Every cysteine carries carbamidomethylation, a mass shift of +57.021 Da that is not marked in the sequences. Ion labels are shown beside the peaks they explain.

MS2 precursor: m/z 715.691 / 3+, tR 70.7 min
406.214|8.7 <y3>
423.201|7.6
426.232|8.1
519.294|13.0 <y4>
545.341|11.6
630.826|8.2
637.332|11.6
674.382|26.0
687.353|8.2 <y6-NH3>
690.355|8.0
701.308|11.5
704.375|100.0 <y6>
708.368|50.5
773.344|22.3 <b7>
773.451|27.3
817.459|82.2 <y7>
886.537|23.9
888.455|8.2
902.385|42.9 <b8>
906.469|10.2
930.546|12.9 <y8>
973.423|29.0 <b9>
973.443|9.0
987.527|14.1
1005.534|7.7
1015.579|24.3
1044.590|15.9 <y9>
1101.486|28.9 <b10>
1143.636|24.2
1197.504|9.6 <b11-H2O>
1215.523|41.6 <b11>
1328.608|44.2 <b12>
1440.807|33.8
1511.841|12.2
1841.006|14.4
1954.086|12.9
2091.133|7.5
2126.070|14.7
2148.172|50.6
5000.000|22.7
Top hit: (+42.01)-SAASREEEAQNLLGQLQMK
Probability correct: 0.99
Modifications: acetylation on the N-terminus
Molecular formula: C88H149N27O33S
Calculated mass: 2144.0532 Da
Bond coverage: 9 of 18
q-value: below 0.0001
Neutral mass: 2144.051 Da
Stretches of unproven order: S1-E7, G14-Q15, Q17-K19

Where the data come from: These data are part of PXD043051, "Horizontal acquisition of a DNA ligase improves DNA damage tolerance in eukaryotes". The sample under study is from Adineta vaga. Recorded for this sample: material: whole animal soluble protein extract. Digestion of the proteins employed trypsin. Spectra were acquired on timsTOF Pro.